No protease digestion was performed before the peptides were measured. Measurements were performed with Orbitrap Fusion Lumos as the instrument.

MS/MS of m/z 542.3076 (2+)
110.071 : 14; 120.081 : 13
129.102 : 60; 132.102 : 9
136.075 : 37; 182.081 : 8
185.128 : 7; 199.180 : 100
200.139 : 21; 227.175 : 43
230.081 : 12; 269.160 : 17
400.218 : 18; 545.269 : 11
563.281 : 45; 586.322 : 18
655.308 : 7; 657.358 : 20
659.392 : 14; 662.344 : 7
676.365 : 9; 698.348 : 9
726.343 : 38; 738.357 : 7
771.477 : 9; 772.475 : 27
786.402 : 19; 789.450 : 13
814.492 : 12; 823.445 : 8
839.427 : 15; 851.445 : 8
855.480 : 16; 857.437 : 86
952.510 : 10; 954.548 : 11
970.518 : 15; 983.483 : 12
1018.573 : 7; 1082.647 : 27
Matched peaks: y(1) (132.102), y(4) (586.322), y(5) (657.358), y(6) (786.402), y(7) (857.437), y(8) (970.518), b(2) (227.175), b(7) (789.450), b(8) (952.510), y(7)-H2O (839.427), a(2) (199.180), int(LA) (185.128), int(AK) (200.139), int(AEAK) (400.218), immonium Y (136.075)
Peptide: LLAEAKYYL
ID confidence: confident
Lower-ranked matches: none found
Chemical formula: C53H82N10O14
Theoretical neutral mass: 1082.6012 Da
Matched intensity: 51%
Backbone bonds with an ion: 7 of 8
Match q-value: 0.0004
Protein match: BTB/POZ domain-containing adapter for CUL3-mediated RhoA degradation protein 3 (KCTD10, Q9H3F6)
Residues: 108-116
Residues the ladder does not order: K6-Y7